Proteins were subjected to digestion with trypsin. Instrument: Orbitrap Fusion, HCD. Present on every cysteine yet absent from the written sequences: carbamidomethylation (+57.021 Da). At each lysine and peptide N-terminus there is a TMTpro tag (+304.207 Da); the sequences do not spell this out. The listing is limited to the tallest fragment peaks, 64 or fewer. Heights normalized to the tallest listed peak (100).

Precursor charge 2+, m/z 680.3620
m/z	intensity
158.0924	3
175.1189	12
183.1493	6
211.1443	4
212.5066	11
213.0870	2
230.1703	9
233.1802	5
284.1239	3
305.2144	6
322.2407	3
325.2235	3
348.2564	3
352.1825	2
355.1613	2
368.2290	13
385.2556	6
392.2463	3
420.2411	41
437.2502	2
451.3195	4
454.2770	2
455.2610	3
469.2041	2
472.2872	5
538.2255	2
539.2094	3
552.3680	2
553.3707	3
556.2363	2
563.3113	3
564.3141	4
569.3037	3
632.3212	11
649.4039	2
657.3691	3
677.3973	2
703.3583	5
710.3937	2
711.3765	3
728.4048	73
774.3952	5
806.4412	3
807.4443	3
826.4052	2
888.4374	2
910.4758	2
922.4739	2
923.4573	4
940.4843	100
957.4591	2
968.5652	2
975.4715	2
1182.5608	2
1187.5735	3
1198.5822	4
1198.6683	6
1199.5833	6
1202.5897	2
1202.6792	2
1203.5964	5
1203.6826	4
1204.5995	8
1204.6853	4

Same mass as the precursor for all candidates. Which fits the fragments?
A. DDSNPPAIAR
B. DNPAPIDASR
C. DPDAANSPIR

It's C: DPDAANSPIR.

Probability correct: 99%
Annotated peaks: {"y1-NH3": 158.0924, "y1": 175.1189, "int PI-CO": 183.1493, "int PI": 211.1443, "int PD": 213.0870, "int PDA": 284.1239, "intact tag": 305.2144, "int PDAA": 355.1613, "y3-NH3": 368.2290, "y3": 385.2556, "a1": 392.2463, "b1": 420.2411, "y4-H2O": 454.2770, "y4-NH3": 455.2610, "int PDAAN": 469.2041, "y4": 472.2872, "int PDAANS": 556.2363, "y5-NH3": 569.3037, "b3": 632.3212, "y6": 657.3691, "b4": 703.3583, "y7-H2O": 710.3937, "y7-NH3": 711.3765, "y7": 728.4048, "b5": 774.3952, "y8-NH3": 826.4052, "b6": 888.4374, "y9-H2O": 922.4739, "y9-NH3": 923.4573, "y9": 940.4843, "b7-H2O": 957.4591, "b7": 975.4715}